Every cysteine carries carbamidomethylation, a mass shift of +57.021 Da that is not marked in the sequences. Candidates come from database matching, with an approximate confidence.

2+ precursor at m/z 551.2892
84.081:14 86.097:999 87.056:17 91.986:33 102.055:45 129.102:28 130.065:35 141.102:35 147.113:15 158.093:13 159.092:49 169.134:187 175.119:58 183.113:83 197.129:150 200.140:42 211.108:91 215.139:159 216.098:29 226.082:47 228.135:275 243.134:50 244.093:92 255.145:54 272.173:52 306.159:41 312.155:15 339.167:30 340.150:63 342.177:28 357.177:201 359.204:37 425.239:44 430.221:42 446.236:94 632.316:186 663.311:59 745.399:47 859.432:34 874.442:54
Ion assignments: imm. L/I = 86.097, imm. N = 87.056, imm. E = 102.055, y1-NH3 = 158.093, imm. W = 159.092, y1 = 175.119, a2 = 200.140, b2-NH3 = 211.108, internal EI-CO = 215.139, internal NE-CO = 216.098, internal NE-H2O = 226.082, b2 = 228.135, internal EI = 243.134, internal NE = 244.093, y2-NH3 = 255.145, y2 = 272.173, b3-H2O = 339.167, b3-NH3 = 340.150, y3-NH3 = 342.177, b3 = 357.177, y3 = 359.204, y4 = 446.236, y5 = 632.316, y6 = 745.399, y7 = 874.442
Assignment: INEIWSSPR
Confidence: high, 99%
Mods: none
Precursor mass error: +2.2 ppm
Intensity explained: 78%
Neutral mass: 1100.564 Da
Order taken from the database: I1-N2

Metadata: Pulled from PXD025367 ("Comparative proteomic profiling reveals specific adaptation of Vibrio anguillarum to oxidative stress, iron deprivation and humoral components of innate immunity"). Organism(s): Vibrio anguillarum. Proteolysis was carried out with trypsin. Mass spectrometer: Q Exactive. Fragmentation method: HCD.